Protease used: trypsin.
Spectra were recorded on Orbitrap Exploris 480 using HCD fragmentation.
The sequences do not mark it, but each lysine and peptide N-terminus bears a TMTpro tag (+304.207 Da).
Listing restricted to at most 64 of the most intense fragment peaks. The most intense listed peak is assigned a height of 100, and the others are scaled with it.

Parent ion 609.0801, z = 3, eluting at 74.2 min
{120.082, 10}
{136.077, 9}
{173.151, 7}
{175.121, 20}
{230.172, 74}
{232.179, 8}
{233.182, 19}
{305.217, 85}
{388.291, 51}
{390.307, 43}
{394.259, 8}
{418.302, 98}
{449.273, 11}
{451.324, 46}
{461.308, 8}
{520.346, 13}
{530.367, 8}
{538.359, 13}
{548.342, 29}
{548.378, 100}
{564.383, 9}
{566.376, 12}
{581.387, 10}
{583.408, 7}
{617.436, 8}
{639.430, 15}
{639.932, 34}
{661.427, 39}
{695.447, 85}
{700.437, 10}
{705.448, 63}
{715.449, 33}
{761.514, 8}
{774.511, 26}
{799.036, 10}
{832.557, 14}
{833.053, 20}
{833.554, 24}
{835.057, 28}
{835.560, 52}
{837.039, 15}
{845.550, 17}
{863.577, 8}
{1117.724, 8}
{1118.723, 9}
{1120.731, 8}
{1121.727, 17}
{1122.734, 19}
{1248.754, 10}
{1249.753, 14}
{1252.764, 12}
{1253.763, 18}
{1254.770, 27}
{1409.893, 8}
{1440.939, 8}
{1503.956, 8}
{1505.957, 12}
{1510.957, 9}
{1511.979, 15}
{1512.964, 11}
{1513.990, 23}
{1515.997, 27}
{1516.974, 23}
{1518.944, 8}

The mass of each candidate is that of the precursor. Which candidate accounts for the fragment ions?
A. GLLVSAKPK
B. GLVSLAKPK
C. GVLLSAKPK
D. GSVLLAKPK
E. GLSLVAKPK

Select D (GSVLLAKPK). Matched b and y ions by option: 5 for A, 6 for B, 6 for C, 8 for D and 5 for E.

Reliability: high, 99%
Ion assignments: 305.217 tag ion | 449.273 b2 | 451.324 y1 | 520.346 a3 | 530.367 y2-H2O | 548.342 b3 | 548.378 y2 | 639.430 b7^2 | 661.427 b4 | 774.511 b5 | 845.550 b6